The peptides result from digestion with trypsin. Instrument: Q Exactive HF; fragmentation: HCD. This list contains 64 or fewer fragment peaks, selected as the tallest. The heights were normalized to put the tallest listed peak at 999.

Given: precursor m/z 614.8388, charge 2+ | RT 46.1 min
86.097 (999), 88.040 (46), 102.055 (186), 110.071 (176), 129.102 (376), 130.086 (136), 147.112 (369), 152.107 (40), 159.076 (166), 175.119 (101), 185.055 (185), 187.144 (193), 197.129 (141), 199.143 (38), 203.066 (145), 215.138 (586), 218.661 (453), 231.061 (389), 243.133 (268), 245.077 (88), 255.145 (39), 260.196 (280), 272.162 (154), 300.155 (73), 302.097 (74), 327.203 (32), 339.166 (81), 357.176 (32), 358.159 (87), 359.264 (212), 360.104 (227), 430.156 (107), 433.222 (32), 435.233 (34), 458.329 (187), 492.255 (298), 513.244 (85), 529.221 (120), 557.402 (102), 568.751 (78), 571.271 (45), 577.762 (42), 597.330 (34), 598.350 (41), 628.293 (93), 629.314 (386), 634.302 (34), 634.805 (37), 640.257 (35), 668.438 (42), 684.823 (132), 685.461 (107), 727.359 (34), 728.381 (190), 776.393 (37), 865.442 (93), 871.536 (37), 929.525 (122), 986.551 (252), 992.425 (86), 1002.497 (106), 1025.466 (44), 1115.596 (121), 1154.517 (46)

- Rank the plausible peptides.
  LEDE(cam)QVVVLK
Match confidence: 90%

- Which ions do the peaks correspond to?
  Imm-L/I (86.097), Imm-D (88.040), Imm-E (102.055), y(1)-H2O+ (129.102), y(1)-NH3+ (130.086), y(1)+ (147.112), a(2)+ (215.138), b(2)+ (243.133), y(2)+ (260.196), int. QVV (327.203), b(3)+ (358.159), y(3)+ (359.264), int. DE(cam)Q (430.156), y(4)+ (458.329), int. DE(cam)QV (529.221), y(5)+ (557.402), y(6)-NH3+ (668.438), y(6)+ (685.461), y(8)+ (986.551), y(9)+ (1115.596)